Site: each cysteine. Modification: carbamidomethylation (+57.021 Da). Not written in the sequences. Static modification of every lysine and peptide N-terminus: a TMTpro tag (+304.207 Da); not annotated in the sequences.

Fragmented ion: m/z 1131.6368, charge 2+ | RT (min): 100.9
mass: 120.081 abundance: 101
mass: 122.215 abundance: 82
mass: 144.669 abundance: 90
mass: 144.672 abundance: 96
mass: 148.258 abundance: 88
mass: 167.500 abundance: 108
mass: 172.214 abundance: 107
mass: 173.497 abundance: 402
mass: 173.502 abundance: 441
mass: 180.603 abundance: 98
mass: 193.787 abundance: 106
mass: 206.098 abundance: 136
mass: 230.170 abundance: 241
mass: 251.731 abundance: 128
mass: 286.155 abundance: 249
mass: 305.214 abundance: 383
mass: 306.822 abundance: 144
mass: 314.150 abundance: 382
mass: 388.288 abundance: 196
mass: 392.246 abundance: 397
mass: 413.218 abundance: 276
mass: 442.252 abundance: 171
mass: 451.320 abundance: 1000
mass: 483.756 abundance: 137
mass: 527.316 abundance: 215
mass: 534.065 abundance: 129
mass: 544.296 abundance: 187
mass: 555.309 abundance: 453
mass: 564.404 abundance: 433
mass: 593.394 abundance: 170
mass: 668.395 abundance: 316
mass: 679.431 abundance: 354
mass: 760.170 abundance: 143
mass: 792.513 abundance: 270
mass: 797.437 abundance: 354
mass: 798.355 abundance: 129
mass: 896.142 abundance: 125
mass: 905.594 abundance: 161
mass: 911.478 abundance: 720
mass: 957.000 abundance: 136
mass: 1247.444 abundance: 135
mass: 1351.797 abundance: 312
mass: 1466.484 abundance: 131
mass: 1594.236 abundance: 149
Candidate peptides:
* SYLENPAFMLLDLK (prob. 99%)
Mods: only the fixed ones
Formula: C93[13C]14H170N18[15N]4O28S
Error: -1.6 ppm
Explained intensity: 52%
Bond coverage: 10 of 13
Neutral mass: 2261.259 Da
Residues whose order the peaks leave open: P6-M9
Ion assignments: 120.081 [immonium F], 305.214 [intact tag], 392.246 [b1], 451.320 [y1], 527.316 [a2], 555.309 [b2], 564.404 [y2], 668.395 [b3], 679.431 [y3], 792.513 [y4], 797.437 [b4], 905.594 [y5], 911.478 [b5], 1351.797 [y9]

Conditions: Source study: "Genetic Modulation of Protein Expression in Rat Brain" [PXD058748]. Species of origin: Rattus norvegicus. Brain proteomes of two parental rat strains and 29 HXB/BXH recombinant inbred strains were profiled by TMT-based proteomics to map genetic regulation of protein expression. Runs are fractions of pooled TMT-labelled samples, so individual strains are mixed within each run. Sample details: material: whole brain. Proteins were cut into peptides with trypsin. The instrument in this experiment was Orbitrap Fusion; ions were fragmented by HCD.